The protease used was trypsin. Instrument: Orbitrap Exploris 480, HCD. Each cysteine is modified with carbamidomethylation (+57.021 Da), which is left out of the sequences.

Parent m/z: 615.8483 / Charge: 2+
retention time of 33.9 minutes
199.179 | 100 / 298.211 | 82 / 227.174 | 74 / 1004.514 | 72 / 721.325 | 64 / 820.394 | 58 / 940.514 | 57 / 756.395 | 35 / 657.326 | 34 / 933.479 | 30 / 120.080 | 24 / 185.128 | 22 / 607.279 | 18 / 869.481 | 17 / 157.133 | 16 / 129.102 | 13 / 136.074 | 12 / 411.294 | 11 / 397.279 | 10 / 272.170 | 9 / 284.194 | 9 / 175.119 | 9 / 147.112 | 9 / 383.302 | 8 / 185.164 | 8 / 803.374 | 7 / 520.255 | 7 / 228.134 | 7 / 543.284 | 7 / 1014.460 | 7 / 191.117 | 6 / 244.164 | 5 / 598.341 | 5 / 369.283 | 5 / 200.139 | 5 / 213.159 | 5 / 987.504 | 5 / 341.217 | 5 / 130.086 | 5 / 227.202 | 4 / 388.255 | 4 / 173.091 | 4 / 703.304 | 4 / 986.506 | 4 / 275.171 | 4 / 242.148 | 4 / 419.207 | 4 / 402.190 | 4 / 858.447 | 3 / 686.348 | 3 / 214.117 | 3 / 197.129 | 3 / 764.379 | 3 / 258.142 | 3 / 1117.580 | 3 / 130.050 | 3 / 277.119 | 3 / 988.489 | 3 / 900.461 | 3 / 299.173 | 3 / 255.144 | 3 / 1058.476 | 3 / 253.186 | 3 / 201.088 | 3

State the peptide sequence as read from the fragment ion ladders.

The precursor ion at m/z 615.8483 carries charge 2+, so its neutral mass is 1229.682 Da.

y-ion series, C-terminus onward, starting at 19.018 (water plus a proton):
y1 175.119: +156.101 = R
y2 272.170: +97.051 = P
y3 419.207: +147.037 = M(+15.99)
y4 520.255: +101.048 = T
y5 607.279: +87.024 = S
y6 721.325: +114.046 = N
y7 820.394: +99.069 = V
y8 933.479: +113.085 = L/I
y9 1004.514: +71.035 = A
From the last y ion up to MH+: 226.18 = a gap consistent with L/I + L/I

Reading from the N-terminal end, the b series starts at a proton (1.007):
b2 227.174: +226.167 = a gap consistent with L/I + L/I
b3 298.211: +71.037 = A
b4 411.294: +113.083 = L/I

Combined: [226.167 Da]ALVNSTM(+15.99)PR. These steps give only the mass of each gap. Each L may be isoleucine.

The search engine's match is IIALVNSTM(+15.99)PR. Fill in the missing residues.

II accounts for the 226.167 gap (calc. 226.168).
The peptide's calculated mass is 1229.680 Da.

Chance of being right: 0.99
Fragment assignments:
int IA-CO	157.133
y1	175.119
int IA	185.128
int LV-CO	185.164
a2	199.179
int LV	213.159
int VN	214.117
b2	227.174
y2-NH3	255.144
y2	272.170
int ALV	284.194
b3	298.211
a4	383.302
int IALV	397.279
y7-NH3(2+)	402.190
b4	411.294
y3	419.207
y4	520.255
y5-CH4SO	543.284
y5	607.279
y6-CH4SO	657.326
y6	721.325
y7-CH4SO	756.395
y7-NH3	803.374
y7	820.394
y8-CH4SO	869.481
y8	933.479
y9-CH4SO	940.514
y9-H2O	986.506
y9-H2O 13C	987.504
y9	1004.514